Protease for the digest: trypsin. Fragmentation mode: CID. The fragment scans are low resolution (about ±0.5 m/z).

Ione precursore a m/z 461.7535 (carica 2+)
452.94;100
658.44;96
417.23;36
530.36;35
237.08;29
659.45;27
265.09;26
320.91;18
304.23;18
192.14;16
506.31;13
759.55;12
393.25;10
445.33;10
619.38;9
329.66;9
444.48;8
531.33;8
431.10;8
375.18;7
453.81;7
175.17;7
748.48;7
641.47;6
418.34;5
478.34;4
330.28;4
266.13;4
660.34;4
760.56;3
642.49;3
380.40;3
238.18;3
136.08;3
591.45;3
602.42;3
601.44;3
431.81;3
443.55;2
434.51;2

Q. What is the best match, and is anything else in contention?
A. YAASLIER - confident

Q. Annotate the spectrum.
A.
175.17: y1
304.23: y2
375.18: b4-H2O
380.40: y7(2+)
393.25: b4
417.23: y3
418.34: y3 13C
452.94: parent-H2O(2+)
478.34: a5
506.31: b5
530.36: y4
531.33: y4 13C
591.45: a6
601.44: b6-H2O
619.38: b6
748.48: b7
759.55: y7
760.56: y7 13C